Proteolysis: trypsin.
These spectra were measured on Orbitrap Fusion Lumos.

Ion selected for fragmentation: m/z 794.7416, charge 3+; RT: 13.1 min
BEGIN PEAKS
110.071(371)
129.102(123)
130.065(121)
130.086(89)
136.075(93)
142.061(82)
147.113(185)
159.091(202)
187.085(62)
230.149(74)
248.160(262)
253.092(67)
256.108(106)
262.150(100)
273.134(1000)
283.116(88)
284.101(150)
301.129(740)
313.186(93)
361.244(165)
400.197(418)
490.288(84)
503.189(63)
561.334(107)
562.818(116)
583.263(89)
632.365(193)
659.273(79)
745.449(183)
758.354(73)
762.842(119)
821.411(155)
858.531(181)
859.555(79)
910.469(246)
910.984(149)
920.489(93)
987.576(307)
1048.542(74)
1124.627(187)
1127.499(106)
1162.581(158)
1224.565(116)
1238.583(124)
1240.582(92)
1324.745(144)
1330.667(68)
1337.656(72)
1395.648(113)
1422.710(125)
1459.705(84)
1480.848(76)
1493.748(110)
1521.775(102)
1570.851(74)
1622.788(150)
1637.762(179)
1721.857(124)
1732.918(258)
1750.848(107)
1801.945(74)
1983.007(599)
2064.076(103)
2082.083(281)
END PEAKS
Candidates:
* NWVYSHDGVSLHELLAAELTK [0.99]
Monoisotopic mass: 2381.2016 Da; Backbone bonds with an ion: 16 of 20; Order taken from the database: N1-W2, H6-D7, G8-V9, S10-L11
Fragment assignments: a2 (273.134) | b2 (301.129) | y18 (1983.007) | b3 (400.197) | H immonium (110.071) | y9 (987.576) | y19 (2082.083) | y2 (248.160) | y16 (1732.918) | y17 2+ (910.469) | W immonium (159.091) | y6 (632.365) | y10 (1124.627) | y1 (147.113) | y7 (745.449) | y8 (858.531) | b14 (1637.762) | y3 (361.244) | b2-NH3 (284.101) | y12 (1324.745) | y1-H2O (129.102) | b13 2+ (762.842) | y10 2+ (562.818) | b12 (1395.648) | y5 (561.334) | b15 (1750.848) | b10-H2O (1127.499) | y19-H2O (2064.076) | Y immonium (136.075) | b11-H2O (1240.582) | y1-NH3 (130.086) | b2-H2O (283.116) | y4 (490.288) | y14 (1480.848) | y17-H2O (1801.945) | y2-H2O (230.149) | int. HD (253.092) | int. YSHD (503.189)